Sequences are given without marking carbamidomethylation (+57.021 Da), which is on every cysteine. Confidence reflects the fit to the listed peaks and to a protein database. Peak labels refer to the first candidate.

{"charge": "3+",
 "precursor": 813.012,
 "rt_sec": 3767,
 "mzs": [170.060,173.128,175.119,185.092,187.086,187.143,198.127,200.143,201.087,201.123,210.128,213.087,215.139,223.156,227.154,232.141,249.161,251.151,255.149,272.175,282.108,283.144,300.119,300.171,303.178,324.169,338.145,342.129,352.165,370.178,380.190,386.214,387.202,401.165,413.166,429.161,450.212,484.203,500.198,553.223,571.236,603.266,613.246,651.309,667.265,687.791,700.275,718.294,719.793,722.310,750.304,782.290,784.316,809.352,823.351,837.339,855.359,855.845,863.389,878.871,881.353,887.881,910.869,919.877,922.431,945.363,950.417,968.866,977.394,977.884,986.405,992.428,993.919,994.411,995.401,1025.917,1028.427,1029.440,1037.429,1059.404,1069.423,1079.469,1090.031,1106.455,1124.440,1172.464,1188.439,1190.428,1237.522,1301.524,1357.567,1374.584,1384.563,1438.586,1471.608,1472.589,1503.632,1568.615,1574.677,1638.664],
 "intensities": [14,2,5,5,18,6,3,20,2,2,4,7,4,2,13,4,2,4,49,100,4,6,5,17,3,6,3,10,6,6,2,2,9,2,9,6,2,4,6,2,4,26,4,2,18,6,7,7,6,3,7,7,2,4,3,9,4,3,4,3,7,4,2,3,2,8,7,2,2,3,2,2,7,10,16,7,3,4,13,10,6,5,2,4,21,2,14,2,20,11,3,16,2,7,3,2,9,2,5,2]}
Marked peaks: 175.119 y1, 232.141 y2, 272.175 a2, 282.108 SPD-H2O internal, 300.119 SPD internal, 300.171 b2, 303.178 y3, 338.145 AEH internal, 342.129 PDE internal, 380.190 EHL internal, 386.214 y4-CH4SO, 387.202 b3, 401.165 EAAE internal, 413.166 PDEA internal, 429.161 SPDE internal, 450.212 y4, 484.203 PDEAA internal, 603.266 y6-CH4SO, 613.246 PDEAAE internal, 667.265 y6, 718.294 y7-CH4SO, 719.793 y12(2+), 782.290 y7, 784.316 y13(2+), 823.351 y15-CH4SO(2+), 855.359 y15(2+), 881.353 y8-CH4SO, 887.881 y16-CH4SO(2+), 910.869 y16-H2O(2+), 919.877 y16(2+), 945.363 y8, 977.394 y17(2+), 993.919 y18-CH4SO(2+), 994.411 b17(2+), 995.401 y9-CH4SO, 1025.917 y18(2+), 1037.429 y19-CH4SO(2+), 1059.404 y9, 1069.423 y19(2+), 1124.440 y10-CH4SO, 1188.439 y10, 1237.522 y11-CH4SO, 1301.524 y11, 1374.584 y12-CH4SO, 1438.586 y12, 1503.632 y13-CH4SO, 1638.664 y14
Putative peptide: WISPDEAAEHLENYDGCM[+15.9949]AGR (prob. 0.99)
Modified residues: oxidation on M18 | Chemical formula: C102H149N29O37S2 | Source protein: phosphoenolpyruvate carboxykinase (GTP) (DPMN_174514, A0A9D4E6I1) | Neutral mass: 2436.014 Da

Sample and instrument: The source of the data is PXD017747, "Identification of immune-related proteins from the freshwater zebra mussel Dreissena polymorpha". The analysed material came from Dreissena polymorpha. Enzyme: trypsin. Measurements were performed with Q Exactive HF as the instrument.